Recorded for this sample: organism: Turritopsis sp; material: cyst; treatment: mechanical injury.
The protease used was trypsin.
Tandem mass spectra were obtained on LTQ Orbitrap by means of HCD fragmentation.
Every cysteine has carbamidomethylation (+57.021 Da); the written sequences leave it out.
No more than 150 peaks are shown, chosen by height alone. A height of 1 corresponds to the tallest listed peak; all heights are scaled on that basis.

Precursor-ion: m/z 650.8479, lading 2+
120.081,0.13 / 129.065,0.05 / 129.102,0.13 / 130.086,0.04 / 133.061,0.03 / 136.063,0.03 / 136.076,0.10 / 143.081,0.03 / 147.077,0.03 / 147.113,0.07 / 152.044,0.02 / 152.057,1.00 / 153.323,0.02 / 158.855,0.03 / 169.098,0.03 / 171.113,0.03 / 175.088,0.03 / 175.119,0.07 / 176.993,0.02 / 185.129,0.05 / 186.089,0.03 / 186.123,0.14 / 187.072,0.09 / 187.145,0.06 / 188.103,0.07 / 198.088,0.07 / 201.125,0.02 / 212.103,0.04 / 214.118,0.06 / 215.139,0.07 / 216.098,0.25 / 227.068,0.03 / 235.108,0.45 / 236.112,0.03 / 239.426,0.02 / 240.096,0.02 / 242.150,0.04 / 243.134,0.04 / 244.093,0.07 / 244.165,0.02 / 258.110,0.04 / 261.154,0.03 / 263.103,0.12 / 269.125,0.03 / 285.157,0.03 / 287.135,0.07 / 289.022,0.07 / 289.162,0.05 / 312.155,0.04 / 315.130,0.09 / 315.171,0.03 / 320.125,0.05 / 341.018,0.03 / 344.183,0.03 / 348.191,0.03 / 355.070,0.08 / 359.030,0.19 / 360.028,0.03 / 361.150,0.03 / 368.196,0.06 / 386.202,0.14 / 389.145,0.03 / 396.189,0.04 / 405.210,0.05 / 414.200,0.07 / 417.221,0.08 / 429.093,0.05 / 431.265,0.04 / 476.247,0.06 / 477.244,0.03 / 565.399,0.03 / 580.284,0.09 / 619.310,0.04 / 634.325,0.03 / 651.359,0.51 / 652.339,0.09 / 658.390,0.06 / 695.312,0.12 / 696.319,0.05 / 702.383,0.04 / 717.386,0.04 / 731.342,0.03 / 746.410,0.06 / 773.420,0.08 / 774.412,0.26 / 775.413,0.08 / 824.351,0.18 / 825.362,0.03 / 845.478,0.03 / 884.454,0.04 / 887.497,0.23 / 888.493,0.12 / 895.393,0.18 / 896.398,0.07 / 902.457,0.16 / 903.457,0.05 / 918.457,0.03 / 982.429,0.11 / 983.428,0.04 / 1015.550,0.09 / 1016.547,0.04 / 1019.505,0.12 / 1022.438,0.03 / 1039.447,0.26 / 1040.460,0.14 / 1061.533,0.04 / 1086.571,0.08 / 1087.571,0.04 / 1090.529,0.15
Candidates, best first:
* AGEGVIGLQAGSNK - 90%
PTMs: none; Elemental formula: C54H93N17O20; Calculated mass: 1299.6783 Da; Precursor error: +2.3 ppm; Bond coverage: 11 of 13; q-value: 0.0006; Neutral mass: 1299.681 Da
Identified fragments: 774.41 -> y8; 887.50 -> y9; 386.20 -> a5; 129.10 -> y1-H2O; 888.49 -> y9 iso1; 315.13 -> b4; 775.41 -> y8 iso1; 147.11 -> y1; 287.14 -> a4; 414.20 -> b5; 476.25 -> y5; 129.07 -> b2; 405.21 -> y4; 130.09 -> y1-NH3; 717.39 -> y7; 258.11 -> b3; 396.19 -> b5-H2O; 261.15 -> y2; 348.19 -> y3; 240.10 -> b3-H2O